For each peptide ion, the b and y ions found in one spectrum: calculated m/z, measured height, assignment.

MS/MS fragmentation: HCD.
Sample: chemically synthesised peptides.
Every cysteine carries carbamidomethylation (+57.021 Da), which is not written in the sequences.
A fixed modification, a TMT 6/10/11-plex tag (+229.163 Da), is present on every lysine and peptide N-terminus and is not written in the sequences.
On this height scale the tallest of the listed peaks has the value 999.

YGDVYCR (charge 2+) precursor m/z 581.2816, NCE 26
175.1190 290 y1
335.1496 20 y2
393.2336 90 b1
450.2550 20 b2
498.2129 30 y3
565.2819 989 b3
597.2814 999 y4
664.3503 270 b4
712.3083 30 y5
769.3298 140 y6
827.4137 380 b5
987.4443 200 b6

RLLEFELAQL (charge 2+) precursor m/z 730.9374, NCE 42
132.1019 60 y1
260.1605 30 y2
386.2713 80 b1
444.2816 20 y4
444.7789 140 b5++
499.3554 20 b2
509.3002 999 b6++
565.8422 270 b7++
601.3608 110 b8++
612.4395 20 b3
665.3900 20 b9++
741.4821 140 b4
888.5505 80 b5
1017.5930 490 b6
1130.6771 110 b7
1201.7142 60 b8

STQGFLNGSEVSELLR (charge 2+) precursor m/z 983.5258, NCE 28
175.1190 999 y1
317.2022 500 b1
401.2871 500 y3
546.3085 500 b3
750.3984 500 b5
863.4824 500 b6

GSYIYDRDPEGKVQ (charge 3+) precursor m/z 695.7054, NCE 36
147.0764 148 y1
246.1448 37 y2
287.1917 55 b1
374.2237 55 b2
443.7634 130 y6++
537.2870 185 b3
542.7849 148 b7++
579.3275 370 y8++
600.2983 999 b8++
650.3711 259 b4
660.4242 240 y4
713.3460 111 b10++
718.3726 37 y10++
774.9146 37 y11++
789.4668 55 y5
856.4463 55 y12++
886.5195 555 y6
899.9623 55 y13++
920.4857 37 b12++
928.4614 426 b6
1001.5465 74 y7
1199.5895 55 b8

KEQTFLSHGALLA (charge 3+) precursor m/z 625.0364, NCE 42
203.1390 40 y2
294.2177 30 b1++
358.7390 60 b2++
422.7683 90 b3++
473.2921 330 b4++
546.8263 639 b5++
587.4281 30 b1
603.3683 619 b6++
646.8843 999 b7++
715.4138 10 b8++
716.4707 10 b2
743.9246 20 b9++
844.5293 20 b3
945.5770 20 b4
1092.6454 20 b5